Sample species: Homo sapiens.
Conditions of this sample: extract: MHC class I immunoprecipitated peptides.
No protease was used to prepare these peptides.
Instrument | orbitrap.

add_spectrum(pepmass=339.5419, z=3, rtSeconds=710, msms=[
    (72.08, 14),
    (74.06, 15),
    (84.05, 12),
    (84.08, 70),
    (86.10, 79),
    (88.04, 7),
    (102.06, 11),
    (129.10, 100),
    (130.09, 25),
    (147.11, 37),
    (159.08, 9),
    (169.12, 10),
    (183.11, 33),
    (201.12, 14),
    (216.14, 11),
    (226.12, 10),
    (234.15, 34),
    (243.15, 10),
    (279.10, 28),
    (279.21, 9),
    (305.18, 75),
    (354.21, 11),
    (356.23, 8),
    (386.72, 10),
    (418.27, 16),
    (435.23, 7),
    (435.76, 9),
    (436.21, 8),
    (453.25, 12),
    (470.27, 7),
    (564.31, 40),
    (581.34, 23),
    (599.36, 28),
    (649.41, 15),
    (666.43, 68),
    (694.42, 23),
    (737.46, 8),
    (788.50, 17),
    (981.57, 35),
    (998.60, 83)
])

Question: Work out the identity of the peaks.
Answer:
| m/z | ion |
|---|---|
| 147.11 | y1 +K |
| 74.06 | y1^2 |
| 234.15 | y2 +S |
| 305.18 | y3 +A |
| 418.27 | y4 +I |
| 788.50 | y7 +KNK |
| 435.76 | b8^2 |
| 129.10 | y1-H2O |
| 130.09 | y1-NH3 |
| 216.14 | y2-H2O |
| 453.25 | b4-H2O |
| 581.34 | b5-H2O |
| 694.42 | b6-H2O |
| 102.06 | a1 |
| 201.12 | a2 |
| 159.08 | int AS |
| 243.15 | int KN |
| 72.08 | V immonium |
| 84.05 | E-H2O immonium |
| 84.08 | K-NH3 immonium |
| 86.10 | L/I immonium |

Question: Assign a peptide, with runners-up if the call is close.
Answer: EVKNKIASK (99%)

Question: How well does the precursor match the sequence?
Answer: The calculated value is m/z 339.5415, and the resulting error is +1.3 ppm.

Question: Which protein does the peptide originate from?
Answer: Calponin-3 (CNN3, Q15417), residues 15 to 23.

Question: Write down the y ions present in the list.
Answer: y1, y2, y3, y4 and y7.